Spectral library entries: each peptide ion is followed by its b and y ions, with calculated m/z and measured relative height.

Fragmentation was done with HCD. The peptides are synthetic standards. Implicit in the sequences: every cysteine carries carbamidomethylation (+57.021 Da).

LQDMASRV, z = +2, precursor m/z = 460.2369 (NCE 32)
678.3239 100 y6+
563.2970 35 y5+
432.2565 21 y4+
806.3825 18 y7+
242.1499 13 b2+
361.2194 10 y3+
357.1768 8 b3+
274.1874 2 y2+
118.0863 1 y1+

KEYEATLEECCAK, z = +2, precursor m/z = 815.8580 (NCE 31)
1081.4652 100 y9+
1010.4282 98 y8+
796.2964 88 y6+
1373.5712 85 y11+
538.2112 69 y4+
909.3805 64 y7+
667.2538 61 y5+
1210.5078 46 y10+
378.1806 44 y3+
258.1448 39 b2+
1502.6138 39 y12+
621.2878 32 b5+
421.2082 31 b3+
147.1128 27 y1+
218.1499 27 y2+
835.4196 27 b7+
550.2507 22 b4+
722.3356 22 b6+
964.4622 19 b8+
1093.5048 17 b9+
1484.6031 14 b12+
687.2892 7 y11++
1413.5660 7 b11+

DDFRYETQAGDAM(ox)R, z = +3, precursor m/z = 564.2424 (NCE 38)
565.2399 100 y5+
826.3366 74 b6+
636.2770 67 y6+
393.1915 59 y3+
534.2307 53 b4+
175.1190 50 y1+
231.0612 36 b2+
697.2940 28 b5+
927.3843 24 b7+
508.2184 22 y4+
1055.4429 12 b8+
322.1544 10 y2+
464.1958 9 b7++
764.3356 9 y7+
865.3832 5 y8+
378.1296 3 b3+
730.8330 3 y12++
197.0994 2 y3++
254.6128 2 y4++
413.6719 2 b6++

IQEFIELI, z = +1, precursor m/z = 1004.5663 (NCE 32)
371.1925 100 b3+
242.1499 90 b2+
518.2609 40 b4+
631.3450 10 b5+
760.3876 7 b6+
245.1860 5 y2+
132.1019 3 y1+

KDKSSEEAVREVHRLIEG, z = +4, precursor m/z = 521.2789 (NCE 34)
639.8675 100 y11++
704.3888 95 y12++
855.9421 86 y15++
652.0045 50 y17+++
812.4261 40 y14++
604.3489 33 y10++
459.2562 29 b4+
613.6622 29 y16+++
244.1292 28 b2+
768.9101 26 y13++
626.6779 21 b16+++
669.6921 21 b17+++
588.9832 17 b15+++
412.2429 16 y7++
551.2885 16 b14+++
587.3511 16 y5+
724.4100 14 y6+
546.2882 12 b5+
362.7086 10 y6++
630.3149 10 b11++
205.0819 7 y2+
469.9283 7 y12+++
338.1690 5 b6++
372.2242 5 b3+
554.8147 5 y9++
570.9638 5 y15+++
675.3308 5 b6+
679.8492 5 b12++
882.9712 5 b15++
402.6903 3 b7++
426.9141 3 y11+++
512.9425 3 y13+++
541.9531 3 y14+++
823.4785 3 y7+
952.5211 3 y8+
403.2350 2 y10+++

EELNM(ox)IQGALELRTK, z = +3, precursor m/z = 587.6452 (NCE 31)
695.3796 100 y12++
638.3581 60 y11++
564.8404 53 y10++
751.9216 53 y13++
887.5309 53 y8+
444.2691 35 y8++
508.2984 32 y9++
259.0925 29 b2+
646.3882 29 y5+
759.4723 28 y6+
1015.5895 27 y9+
517.3456 24 y4+
380.2398 16 y6++
147.1128 15 y1+
1128.6736 12 y10+
830.5094 9 y7+
404.2616 8 y3+
323.6978 7 y5++
415.7584 7 y7++
816.4429 7 y14++
633.2549 5 b5+
248.1605 3 y2+
259.1765 3 y4++

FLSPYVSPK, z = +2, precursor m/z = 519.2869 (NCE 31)
777.4141 100 y7+
690.3821 50 y6+
261.1598 42 b2+
345.6947 22 y6++
331.1976 16 y3+
389.2107 14 y7++
244.1656 11 y2+
147.1128 10 y1+
348.1918 10 b3+
593.3293 10 y5+
890.4982 10 y8+
430.2660 8 y4+
297.1683 1 y5++

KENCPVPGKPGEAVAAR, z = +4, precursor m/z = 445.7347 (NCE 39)
770.4155 100 y8+
532.2184 44 b4+
175.1190 21 y1+
673.3628 15 y7+
385.7114 14 y8++
487.2987 14 y5+
526.7960 11 y11++
317.1932 8 y3+
372.1878 8 b3+
449.7589 6 y9++
416.2616 5 y4+
616.3413 4 y6+
955.5320 4 y10+
246.1561 3 y2+
258.1448 3 b2+
266.6129 3 b4++
629.2712 3 b5+
351.5331 2 y11+++
478.2696 2 y10++
898.5105 2 y9+

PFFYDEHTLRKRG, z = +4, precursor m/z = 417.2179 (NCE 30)
637.8336 100 y10++
556.3020 49 y9++
498.7885 40 y8++
711.3679 33 y11++
434.2672 27 y7++
365.7378 22 y6++
245.1284 16 b2+
289.8472 11 y7+++
474.5810 7 y11+++
332.8614 6 y8+++
392.1969 6 b3+
670.2871 4 b5+
315.2139 3 y5++
360.2354 3 y3+
523.6038 3 y12+++
730.4683 3 y6+
371.2037 2 y9+++
425.5582 2 y10+++

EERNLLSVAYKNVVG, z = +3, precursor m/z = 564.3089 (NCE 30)
709.3754 100 b12++
758.9095 98 b13++
642.3206 68 b5+
750.4145 51 y7+
755.4046 48 b6+
842.4366 41 b7+
679.3774 31 y6+
941.5051 29 b8+
1012.5422 26 b9+
1175.6055 25 b10+
175.1077 23 y2+
936.5149 18 y9+
529.2365 16 b4+
652.3539 14 b11++
321.6639 13 b5++
516.3140 13 y5+
421.7220 12 b7++
378.2060 11 b6++
849.4828 7 y8+
471.2562 5 b8++
1303.7004 4 b11+

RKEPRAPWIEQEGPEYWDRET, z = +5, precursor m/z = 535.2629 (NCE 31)
511.2881 100 b8++
706.3155 87 y5+
520.2361 80 y4+
789.4128 62 b13++
567.8302 57 b9++
632.3515 55 b10++
869.3788 33 y6+
902.4604 31 b15++
696.3807 26 b11++
405.2092 22 y3+
120.0655 21 y1+
760.9020 21 b12++
341.1945 12 b8+++
414.2459 12 b3+
353.6614 10 y5++
526.6110 10 b13+++
464.5896 8 b11+++
548.2407 8 y8++
421.9034 7 b10+++
507.6038 7 b12+++
435.1931 6 y6++
1152.4956 6 y9+
998.4214 5 y7+
418.2485 3 b7++
378.8892 2 b9+++
1095.4741 2 y8+

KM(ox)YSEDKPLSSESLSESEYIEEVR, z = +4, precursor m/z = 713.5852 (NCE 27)
532.2725 100 y4+
645.3566 87 y5+
808.4199 81 y6+
1022.4568 51 b18++
806.3821 35 b14++
914.4195 33 b16++
749.8401 24 b13++
1024.4945 24 y8+
403.2299 23 y3+
937.4625 21 y7+
849.8982 20 b15++
274.1874 19 y2+
1103.9884 19 b19++
957.9355 16 b17++
175.1190 15 y1+
404.7136 14 y6++
706.3241 14 b12++
323.1819 11 y5++
566.9346 8 b15+++
641.8029 6 b11++
898.3975 6 b7+
512.7509 5 y8++
638.9594 5 b17+++
770.3026 5 b6+
1240.5692 5 y10+
276.1376 4 b2+
598.2868 4 b10++
655.2756 4 b5+
1153.5371 4 y9+
500.2292 3 b13+++
399.1936 2 b10+++
439.2010 2 b3+
554.7708 2 b9++
620.7882 2 y10++
774.0228 2 b20+++
785.3676 2 y13++
977.4680 2 y17++
1289.5731 2 b22++
526.2330 1 b4+
577.2722 1 y9++
681.9736 1 b18+++

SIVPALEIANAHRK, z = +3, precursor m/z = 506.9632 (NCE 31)
610.3489 100 y11++
201.1234 56 b2+
659.8831 30 y12++
696.3900 18 y6+
809.4741 13 y7+
938.5167 13 y8+
526.3040 12 y9++
561.8226 12 y10++
625.3528 11 y5+
1051.6007 9 y9+
303.2139 6 y2+
440.2728 6 y3+
300.1918 5 b3+
469.7620 4 y8++
1122.6378 4 y10+
405.2407 3 y7++
511.3099 3 y4+